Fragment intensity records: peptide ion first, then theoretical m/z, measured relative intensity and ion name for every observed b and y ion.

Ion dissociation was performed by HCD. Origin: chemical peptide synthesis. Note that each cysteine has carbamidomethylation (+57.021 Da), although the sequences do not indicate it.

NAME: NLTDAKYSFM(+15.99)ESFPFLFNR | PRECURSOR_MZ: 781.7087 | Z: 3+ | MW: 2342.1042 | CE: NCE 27
m/z          Int.         Annotation
--------------------------------------
175.119      33           y1
228.134      227          b2
289.162      39           y2
329.182      48           b3
397.221      279          y6(2+)
436.230      104          y3
444.209      17           b4
470.756      33           y7(2+)
515.246      27           b5
549.314      103          y4
594.274      27           b10(2+)
643.341      9            b6
652.311      8            y10(2+)
658.795      34           b11(2+)
696.383      98           y5
702.311      28           b12(2+)
793.436      1000         y6
806.404      26           b7
893.436      30           b8
914.940      30           y14(2+)
940.504      168          y7
950.459      74           y15(2+)
1007.972     80           y16(2+)
1027.536     137          y8
1040.505     39           b9
1058.496     314          y17(2+)
1156.579     78           y9
1187.540     18           b10
1303.614     25           y10
1316.583     9            b11
1403.615     19           b12
1450.682     11           y11
1537.714     36           y12
1550.683     25           b13
1700.778     24           y13

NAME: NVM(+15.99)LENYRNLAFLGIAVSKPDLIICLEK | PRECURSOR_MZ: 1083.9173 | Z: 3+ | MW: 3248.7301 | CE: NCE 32
m/z          Int.         Annotation
--------------------------------------
147.113      151          y1
214.119      126          b2
276.155      123          y2
361.154      209          b3
389.239      107          y3
474.238      69           b4
549.270      261          y4
550.805      46           y9(2+)
575.769      108          b9(2+)
603.281      33           b5
614.852      76           y10(2+)
632.311      250          b10(2+)
658.368      47           y11(2+)
662.354      272          y5
667.830      476          b11(2+)
707.902      64           y12(2+)
741.364      231          b12(2+)
743.421      103          y13(2+)
775.438      54           y6
797.906      104          b13(2+)
799.963      40           y14(2+)
826.417      392          b14(2+)
828.474      76           y15(2+)
882.959      46           b15(2+)
888.522      121          y7
918.477      71           b16(2+)
1003.549     37           y8
1075.575     51           b19(2+)
1100.602     1000         y9
1228.697     124          y10
1263.615     93           b10
1315.729     401          y11
1334.652     237          b11
1414.797     184          y12
1481.721     130          b12
1485.834     233          y13
1487.798     62           b26(2+)
1594.805     53           b13
1651.826     68           b14
1655.940     101          y15
1764.910     44           b15

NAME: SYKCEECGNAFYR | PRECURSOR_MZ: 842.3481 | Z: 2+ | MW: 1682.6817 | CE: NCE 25
m/z          Int.         Annotation
--------------------------------------
175.119      96           y1
251.103      78           b2
338.182      108          y2
379.198      92           b3
485.251      91           y3
539.228      133          b4
668.271      85           b5
717.300      1000         y11(2+)
727.352      212          y6
798.832      118          y12(2+)
887.383      193          y7
1016.425     182          y8
1128.408     84           b9
1145.468     296          y9
1305.499     734          y10
1346.514     74           b11
1433.594     90           y11

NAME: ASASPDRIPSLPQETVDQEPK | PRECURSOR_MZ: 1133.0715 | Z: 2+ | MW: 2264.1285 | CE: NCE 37
m/z          Int.         Annotation
--------------------------------------
147.113      202          y1
159.076      42           b2
230.114      40           b3
244.166      1000         y2
317.146      35           b4
373.208      34           y3
501.267      80           y4
616.294      85           y5
685.326      182          b7
715.362      25           y6
725.370      19           b14(2+)
798.410      125          b8
816.410      41           y7
895.463      21           b9
945.452      21           y8
982.495      70           b10
1095.579     351          b11
1097.553     30           y20(2+)
1170.564     58           y10
1320.691     47           b13
1449.733     82           b14
1467.733     40           y13
1764.876     125          b17

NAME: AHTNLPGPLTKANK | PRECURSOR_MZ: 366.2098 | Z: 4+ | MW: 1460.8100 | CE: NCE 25
m/z          Int.         Annotation
--------------------------------------
147.113      171          y1
209.103      271          b2
257.829      24           y7(3+)
261.156      34           y2
309.187      197          y9(3+)
310.151      92           b3
332.193      68           y3
386.240      375          y7(2+)
414.751      404          y8(2+)
424.194      775          b4
460.288      30           y4
463.277      1000         y9(2+)
537.278      122          b5
561.336      171          y5
674.420      98           y6
771.472      120          y7
828.494      199          y8

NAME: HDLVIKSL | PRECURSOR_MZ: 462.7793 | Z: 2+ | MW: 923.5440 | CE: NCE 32
m/z          Int.         Annotation
--------------------------------------
110.071      720          immonium H
132.102      169          y1
219.134      416          y2
233.126      28           b4(2+)
253.093      604          b2
347.229      206          y3
366.177      462          b3
397.232      268          b7(2+)
460.313      77           y4
465.246      1000         b4
559.381      23           y5
578.330      457          b5
672.465      32           y6
706.425      47           b6
793.457      10           b7

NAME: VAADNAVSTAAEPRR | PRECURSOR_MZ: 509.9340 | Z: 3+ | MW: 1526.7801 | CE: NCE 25
m/z          Int.         Annotation
--------------------------------------
171.113      236          b2
175.119      8            y1
214.640      6            y3(2+)
242.150      32           b3
314.680      2            y5(2+)
350.198      3            y6(2+)
357.177      18           b4
400.722      7            y7(2+)
428.273      19           y3
444.238      81           y8(2+)
471.220      20           b5
493.773      143          y9(2+)
529.291      85           y10(2+)
542.257      10           b6
586.313      174          y11(2+)
641.325      7            b7
643.826      246          y12(2+)
679.345      1000         y13(2+)
714.863      448          y14(2+)
887.469      4            y8

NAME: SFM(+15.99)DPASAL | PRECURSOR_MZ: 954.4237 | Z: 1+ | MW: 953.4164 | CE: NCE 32
m/z          Int.         Annotation
--------------------------------------
132.102      19           y1
203.139      26           y2
235.108      148          b2
290.171      93           y3
361.208      23           y4
382.143      160          b3
458.261      1000         y5
497.170      521          b4
573.288      69           y6
594.223      125          b5
665.260      232          b6
720.323      31           y7
752.292      235          b7
823.329      242          b8

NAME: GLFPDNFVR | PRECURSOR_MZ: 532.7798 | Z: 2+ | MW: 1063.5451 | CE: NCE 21
m/z          Int.         Annotation
--------------------------------------
171.113      75           b2
175.119      5            y1
318.181      242          b3
374.193      525          y6(2+)
415.234      3            b4
421.256      4            y3
447.727      719          y7(2+)
535.299      23           y4
650.326      31           y5
747.378      1000         y6
894.447      111          y7

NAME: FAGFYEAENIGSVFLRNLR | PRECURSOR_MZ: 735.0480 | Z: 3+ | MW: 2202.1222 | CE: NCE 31
m/z          Int.         Annotation
--------------------------------------
175.119      40           y1
219.113      254          b2
276.134      280          b3
423.203      35           b4
502.804      19           y8(2+)
531.314      84           y9(2+)
587.856      53           y10(2+)
644.878      124          y11(2+)
709.399      139          y12(2+)
744.918      493          y13(2+)
809.439      550          y14(2+)
890.971      1000         y15(2+)
964.505      156          y16(2+)
993.016      708          y17(2+)
1028.534     175          y18(2+)

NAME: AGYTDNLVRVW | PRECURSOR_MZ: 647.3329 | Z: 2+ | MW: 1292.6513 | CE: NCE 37
m/z          Int.         Annotation
--------------------------------------
129.066      111          b2
205.097      313          y1
292.129      178          b3
304.166      157          y2
393.177      96           b4
460.267      871          y3
495.754      5            b9(2+)
508.204      50           b5
559.335      1000         y4
622.247      15           b6
672.419      452          y5
735.331      35           b7
786.462      931          y6
901.489      765          y7
990.500      123          b9
1002.537     770          y8
1089.569     12           b10
1165.600     62           y9
1222.621     60           y10

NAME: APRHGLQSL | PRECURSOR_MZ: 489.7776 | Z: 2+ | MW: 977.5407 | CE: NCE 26
m/z          Int.         Annotation
--------------------------------------
132.102      68           y1
169.097      12           b2
219.134      233          y2
260.143      16           b5(2+)
316.685      88           b6(2+)
325.198      161          b3
347.193      81           y3
380.714      1000         b7(2+)
424.230      728          b8(2+)
454.259      171          y8(2+)
462.257      104          b4
519.279      73           b5
632.363      401          b6
654.357      67           y6
760.421      308          b7
810.458      33           y7
847.453      27           b8
907.511      26           y8

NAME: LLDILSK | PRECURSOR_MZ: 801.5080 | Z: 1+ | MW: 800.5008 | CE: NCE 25
m/z          Int.         Annotation
--------------------------------------
147.113      100          y1
234.145      132          y2
342.202      623          b3
347.229      385          y3
455.286      1000         b4
460.313      207          y4
568.370      574          b5
655.403      188          b6

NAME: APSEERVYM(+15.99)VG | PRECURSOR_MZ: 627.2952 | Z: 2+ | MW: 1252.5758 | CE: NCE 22
m/z          Int.         Annotation
--------------------------------------
169.097      95           b2
175.108      140          y2
256.129      24           b3
322.143      145          y3
385.172      39           b4
466.727      38           b8(2+)
485.206      71           y4
514.214      26           b5
540.245      1000         b9(2+)
543.250      33           y9(2+)
584.275      14           y5
589.779      818          b10(2+)
591.777      446          y10(2+)
670.315      29           b6
740.376      46           y6
769.384      97           b7
869.419      68           y7
932.447      183          b8
998.461      54           y8
1079.483     245          b9
1085.493     222          y9